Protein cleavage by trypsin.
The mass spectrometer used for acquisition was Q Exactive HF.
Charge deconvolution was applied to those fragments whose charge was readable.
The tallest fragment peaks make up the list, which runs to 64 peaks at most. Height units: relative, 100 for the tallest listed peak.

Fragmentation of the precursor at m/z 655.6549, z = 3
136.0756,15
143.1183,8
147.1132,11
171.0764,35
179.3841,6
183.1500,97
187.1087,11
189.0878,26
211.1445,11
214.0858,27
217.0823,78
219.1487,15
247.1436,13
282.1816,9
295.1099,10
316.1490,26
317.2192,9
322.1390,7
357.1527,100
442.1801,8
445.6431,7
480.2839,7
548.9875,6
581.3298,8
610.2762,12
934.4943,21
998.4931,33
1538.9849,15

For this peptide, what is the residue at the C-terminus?
Lysine (K)

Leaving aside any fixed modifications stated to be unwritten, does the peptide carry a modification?
Modified: yes (oxidation on M6 and oxidation on M12).

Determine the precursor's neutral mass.
Multiplying (m/z − 1.00728) by 3 gives a neutral mass of 1963.943 Da.

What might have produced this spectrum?
TDVFFM(+15.99)PIAAQM(+15.99)TYGIK [0.99]

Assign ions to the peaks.
imm(Y): 136.0756
y1: 147.1132
a2: 189.0878
b2: 217.0823
internal-PIA: 282.1816
b3: 316.1490
y3: 317.2192
internal-TYG: 322.1390
internal-FFM(+15.99): 442.1801
y4: 480.2839
y5: 581.3298
y9-CH4SO: 934.4943
y9: 998.4931

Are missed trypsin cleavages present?
No, none.

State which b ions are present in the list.
b2 and b3.

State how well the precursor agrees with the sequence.
The theoretical value, m/z 655.6547, yields a relative error of +0.3 ppm.

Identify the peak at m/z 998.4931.
At m/z 998.4931: y9, corresponding to the last 9 residues (AAQMTYGIK), charge 1+.